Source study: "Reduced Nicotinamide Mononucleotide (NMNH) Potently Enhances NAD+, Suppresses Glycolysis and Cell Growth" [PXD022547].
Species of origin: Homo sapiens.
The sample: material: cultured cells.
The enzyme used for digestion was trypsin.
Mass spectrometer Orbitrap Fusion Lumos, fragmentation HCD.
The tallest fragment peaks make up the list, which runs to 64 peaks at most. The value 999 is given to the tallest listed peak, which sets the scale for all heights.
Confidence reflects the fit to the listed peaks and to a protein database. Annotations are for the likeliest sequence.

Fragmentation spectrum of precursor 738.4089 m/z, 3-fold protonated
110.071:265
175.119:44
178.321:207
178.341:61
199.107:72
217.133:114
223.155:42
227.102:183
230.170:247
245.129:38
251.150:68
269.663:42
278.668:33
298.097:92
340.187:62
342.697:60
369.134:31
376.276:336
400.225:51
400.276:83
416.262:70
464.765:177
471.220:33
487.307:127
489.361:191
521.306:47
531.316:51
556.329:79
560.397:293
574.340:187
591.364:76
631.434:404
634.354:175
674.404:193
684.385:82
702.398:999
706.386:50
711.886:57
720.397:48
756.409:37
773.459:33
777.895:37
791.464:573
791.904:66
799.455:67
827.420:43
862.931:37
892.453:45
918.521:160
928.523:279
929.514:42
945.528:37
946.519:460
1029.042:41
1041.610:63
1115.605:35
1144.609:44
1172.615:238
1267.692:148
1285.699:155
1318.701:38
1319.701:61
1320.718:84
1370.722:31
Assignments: y1 376.276 | y2 489.361 | y3 560.397 | y4 631.434 | y5 791.464 | y6 928.523 | y6++ 464.765 | y7 1041.610 | y7++ 521.306 | y9 1267.692 | y9++ 634.354 | y11++ 756.409 | b2 400.276 | b3 487.307 | b4 574.340 | b5 702.398 | b6 799.455 | b7 946.519 | b9 1172.615 | b10 1285.699 | b11++ 711.886 | b12++ 791.904 | b13++ 827.420 | b14++ 862.931 | b4-H2O 556.329 | b5-H2O 684.385 | a5 674.404 | a7 918.521 | int. PE-CO 199.107 | int. PF-CO 217.133 | int. LH-CO 223.155 | int. PE 227.102 | int. PF 245.129 | int. LH 251.150 | int. HC[Carbamidomethyl] 298.097 | int. PEL 340.187 | int. HC[Carbamidomethyl]A 369.134 | int. PFPE 471.220 | imm. H 110.071 | cleaved tag 230.170
Peptide: [TMT6plex]-GISSQPFPELHC[Carbamidomethyl]AALK[TMT6plex] (confident, 99%)
Calculated mass: 2212.2080 Da
Source protein: 26S proteasome non-ATPase regulatory subunit 5 (PSMD5, Q16401)
Residues whose order the peaks leave open: G1-I2, P8-E9